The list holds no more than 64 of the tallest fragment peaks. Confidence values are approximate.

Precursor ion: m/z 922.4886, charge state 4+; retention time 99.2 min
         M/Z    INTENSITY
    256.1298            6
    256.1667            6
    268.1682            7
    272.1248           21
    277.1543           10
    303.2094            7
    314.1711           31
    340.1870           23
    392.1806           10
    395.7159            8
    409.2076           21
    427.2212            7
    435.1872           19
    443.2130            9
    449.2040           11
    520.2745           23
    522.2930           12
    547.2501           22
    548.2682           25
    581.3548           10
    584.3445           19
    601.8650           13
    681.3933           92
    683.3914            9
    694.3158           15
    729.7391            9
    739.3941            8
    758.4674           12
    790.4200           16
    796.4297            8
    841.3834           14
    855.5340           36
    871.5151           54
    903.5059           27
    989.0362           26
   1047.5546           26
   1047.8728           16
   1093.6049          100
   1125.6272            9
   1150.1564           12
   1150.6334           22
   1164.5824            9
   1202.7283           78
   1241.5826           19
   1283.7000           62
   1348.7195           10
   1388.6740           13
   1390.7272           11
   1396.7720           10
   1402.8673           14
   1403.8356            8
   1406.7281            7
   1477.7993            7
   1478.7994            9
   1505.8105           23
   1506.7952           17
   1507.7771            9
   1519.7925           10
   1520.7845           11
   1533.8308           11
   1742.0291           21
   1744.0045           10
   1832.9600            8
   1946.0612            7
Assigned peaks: y5 584.3445, y6 681.3933, y12 1283.7000, y13 1396.7720, y14 1533.8308, y22++ 1093.6049, y23++ 1150.1564, b2 277.1543, b3 392.1806, b4 449.2040, b5 548.2682, b11 1241.5826, b12 1388.6740, a5 520.2745, int PAS 256.1298, int PLG 268.1682, int DGV 272.1248, int PSSFQ 547.2501, int PSSFQF 694.3158
Best hit: YLDGVPSSFQFFLPLGSGGALHLPASSFLPPPKDK (good)
Modifications: none | Precursor mass error: +1.9 ppm | Bond coverage: 12 of 34 | Precursor neutral mass: 3685.925 Da | Residues whose order the peaks leave open: Y1-L2, P6-F11, P14-L21, P24-L29, P31-K35

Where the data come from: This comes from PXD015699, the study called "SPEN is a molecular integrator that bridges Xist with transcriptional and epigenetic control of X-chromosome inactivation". Sampled organism(s): Mus musculus. Sample conditions: material: nuclear extract; extract: GFP-trap immunoprecipitate. Proteins were proteolysed with trypsin. Fragmentation by HCD; spectra measured on Q Exactive HF-X.